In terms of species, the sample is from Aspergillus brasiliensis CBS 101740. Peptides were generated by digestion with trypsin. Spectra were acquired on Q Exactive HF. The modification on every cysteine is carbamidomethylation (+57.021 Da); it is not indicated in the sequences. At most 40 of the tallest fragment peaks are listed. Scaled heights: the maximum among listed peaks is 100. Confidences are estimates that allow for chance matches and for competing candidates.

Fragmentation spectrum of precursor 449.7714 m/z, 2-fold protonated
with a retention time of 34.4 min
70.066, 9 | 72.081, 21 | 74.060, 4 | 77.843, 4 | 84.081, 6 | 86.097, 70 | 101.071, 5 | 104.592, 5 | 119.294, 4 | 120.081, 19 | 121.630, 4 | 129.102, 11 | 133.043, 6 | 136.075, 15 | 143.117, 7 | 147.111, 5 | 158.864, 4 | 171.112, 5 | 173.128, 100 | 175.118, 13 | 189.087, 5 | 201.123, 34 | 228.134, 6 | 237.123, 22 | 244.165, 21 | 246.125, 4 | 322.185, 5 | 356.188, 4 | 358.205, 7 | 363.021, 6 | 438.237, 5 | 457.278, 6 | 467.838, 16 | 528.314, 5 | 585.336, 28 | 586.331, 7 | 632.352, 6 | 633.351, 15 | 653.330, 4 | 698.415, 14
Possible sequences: {"SLLGAVNPK": "very strong"}
Modified residues: none | Formula: C40H71N11O12 | Error: -0.1 ppm | Bond coverage: 7 of 8 | From protein: ER membrane protein complex subunit 1 (ASPBRDRAFT_150537, A0A1L9ULJ4) | Taxon: Aspergillus brasiliensis | Precursor neutral mass: 897.528 Da
Marked peaks:
| m/z | ion |
|---|---|
| 147.111 | y1 |
| 244.165 | y2 |
| 358.205 | y3 |
| 457.278 | y4 |
| 528.314 | y5 |
| 585.336 | y6 |
| 698.415 | y7 |
| 201.123 | b2 |
| 129.102 | y1-H2O |
| 173.128 | a2 |
| 143.117 | int(LG-CO) |
| 171.112 | int(LG) |
| 228.134 | int(GAV) |
| 70.066 | immonium P |
| 72.081 | immonium V |
| 84.081 | immonium K-NH3 |
| 86.097 | immonium L/I |